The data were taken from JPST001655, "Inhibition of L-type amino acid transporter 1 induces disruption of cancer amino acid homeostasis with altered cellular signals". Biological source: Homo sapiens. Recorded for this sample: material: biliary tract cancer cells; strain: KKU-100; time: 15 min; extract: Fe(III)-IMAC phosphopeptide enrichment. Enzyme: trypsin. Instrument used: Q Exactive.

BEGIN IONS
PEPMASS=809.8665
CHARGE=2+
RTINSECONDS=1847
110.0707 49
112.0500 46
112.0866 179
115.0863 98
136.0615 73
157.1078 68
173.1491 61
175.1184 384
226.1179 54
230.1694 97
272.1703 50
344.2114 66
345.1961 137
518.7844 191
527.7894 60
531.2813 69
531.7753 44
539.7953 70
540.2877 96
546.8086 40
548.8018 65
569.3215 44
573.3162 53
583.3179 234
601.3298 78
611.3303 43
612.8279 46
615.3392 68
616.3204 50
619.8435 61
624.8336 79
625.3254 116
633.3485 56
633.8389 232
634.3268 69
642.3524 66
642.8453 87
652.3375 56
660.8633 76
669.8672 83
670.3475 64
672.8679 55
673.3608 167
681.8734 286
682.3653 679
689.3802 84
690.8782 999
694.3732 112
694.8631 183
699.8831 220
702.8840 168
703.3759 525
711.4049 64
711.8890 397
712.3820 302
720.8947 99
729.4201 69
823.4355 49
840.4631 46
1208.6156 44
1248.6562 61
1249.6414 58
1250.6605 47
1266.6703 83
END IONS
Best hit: (tmt)-DNRRS(ph)PS(ph)LER [0.90]
Theoretical neutral mass: 1617.7228 Da | Share of listed intensity explained: 14% | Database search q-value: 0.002 | Protein match: Ribonuclease 3 (DROSHA, Q9NRR4) | Protein positions: 296-305 | Neutral mass: 1617.718 Da
Peak assignments: 112.0866 [Imm-R-NH3]; 157.1078 [y1-H2O]; 175.1184 [y1]; 230.1694 [cleaved tag]; 345.1961 [b1]; 583.3179 [y5-H3PO4]; 615.3392 [b3]; 840.4631 [b5-H3PO4]